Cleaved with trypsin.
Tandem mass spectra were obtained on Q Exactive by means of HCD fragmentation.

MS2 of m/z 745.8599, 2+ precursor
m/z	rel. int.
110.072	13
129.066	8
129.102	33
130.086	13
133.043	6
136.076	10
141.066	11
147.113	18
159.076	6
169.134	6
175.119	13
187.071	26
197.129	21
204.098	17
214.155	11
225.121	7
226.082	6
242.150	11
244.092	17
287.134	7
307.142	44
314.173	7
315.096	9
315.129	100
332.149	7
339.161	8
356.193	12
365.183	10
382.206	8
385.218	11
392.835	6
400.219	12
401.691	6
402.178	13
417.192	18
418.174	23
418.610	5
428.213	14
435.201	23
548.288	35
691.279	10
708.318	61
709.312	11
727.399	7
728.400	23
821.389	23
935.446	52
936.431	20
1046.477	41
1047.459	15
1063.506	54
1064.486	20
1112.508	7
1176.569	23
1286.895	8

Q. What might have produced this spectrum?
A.
#1 ADQIQNIC[Carbamidomethyl]LQC[Carbamidomethyl]K (prob. 0.99)

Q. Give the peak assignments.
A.
129.10 y_1-H2O
130.09 y_1-NH3
133.04 immonium C(cam)
147.11 y_1
159.08 a_2
187.07 b_2
214.16 internal-QI-CO
242.15 internal-QI
244.09 internal-DQ
287.13 a_3
307.14 y_2
315.13 b_3
356.19 internal-IQN
400.22 a_4
402.18 internal-C[Carbamidomethyl]LQ
417.19 y_3-H2O
418.17 y_3-NH3
428.21 b_4
435.20 y_3
548.29 y_4
691.28 y_5-NH3
708.32 y_5
821.39 y_6
935.45 y_7
1046.48 y_8-NH3
1063.51 y_8
1176.57 y_9

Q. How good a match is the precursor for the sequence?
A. Expected m/z 745.8581; deviation +2.4 ppm.

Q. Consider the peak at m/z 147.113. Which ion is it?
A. m/z: 147.113 | Ion: y_1 | Description: the last residue (K), charge 1+

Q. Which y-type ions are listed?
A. y1, y2, y3, y4, y5, y6, y7, y8 and y9.